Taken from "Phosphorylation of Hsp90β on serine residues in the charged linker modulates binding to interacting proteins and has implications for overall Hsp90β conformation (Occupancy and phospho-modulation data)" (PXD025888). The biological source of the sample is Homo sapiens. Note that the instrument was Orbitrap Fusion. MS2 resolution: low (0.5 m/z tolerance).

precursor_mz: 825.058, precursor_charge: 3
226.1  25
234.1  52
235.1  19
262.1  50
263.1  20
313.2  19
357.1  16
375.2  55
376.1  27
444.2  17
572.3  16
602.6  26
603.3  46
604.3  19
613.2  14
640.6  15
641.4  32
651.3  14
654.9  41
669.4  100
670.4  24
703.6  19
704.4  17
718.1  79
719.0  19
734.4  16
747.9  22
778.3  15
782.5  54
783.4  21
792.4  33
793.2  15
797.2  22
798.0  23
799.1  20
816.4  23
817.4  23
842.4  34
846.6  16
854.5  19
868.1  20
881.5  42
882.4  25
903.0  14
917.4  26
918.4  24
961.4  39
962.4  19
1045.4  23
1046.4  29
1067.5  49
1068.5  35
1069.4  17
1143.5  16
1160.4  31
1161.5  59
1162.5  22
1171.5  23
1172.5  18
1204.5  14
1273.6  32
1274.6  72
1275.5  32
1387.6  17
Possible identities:
- LSSESHHGGS[Phospho]PIHWVLPAGMSAK[Label:13C(6)15N(2)] (high, 95%)
PTMs: phosphorylation on S10 and a heavy SILAC label on K23; Molecular formula: C99[13C]6H162N29[15N]2O34PS; Calculated monoisotopic mass: 2472.1501 Da; Share of listed intensity explained: 45%; Protein's organism: Homo sapiens; Neutral mass: 2472.152 Da
Peaks accounted for: 669.4 is y7, 782.5 is y8, 1067.5 is y10, 881.5 is y9, 654.9 is b13-H3PO4++, 961.4 is b10-H3PO4, 1068.5 is y10 iso1, 792.4 is prec-H3PO4+++, 641.4 is b6, 1160.4 is b22++, 917.4 is y17++, 226.1 is y2, 882.4 is y9 iso1, 670.4 is y7 iso1, 1171.5 is b12-H3PO4 or y22-H2O++, 817.4 is b8-H2O, 747.9 is b14-H3PO4++, 797.2 is b14++ or b15-H3PO4++, 783.4 is y8 iso1, 868.1 is y17-H3PO4++, 313.2 is y3, 962.4 is b10-H3PO4 iso1, 444.2 is y4, 572.3 is y6, 846.6 is b15++, 778.3 is b7, 903.0 is b16++, 1204.5 is y11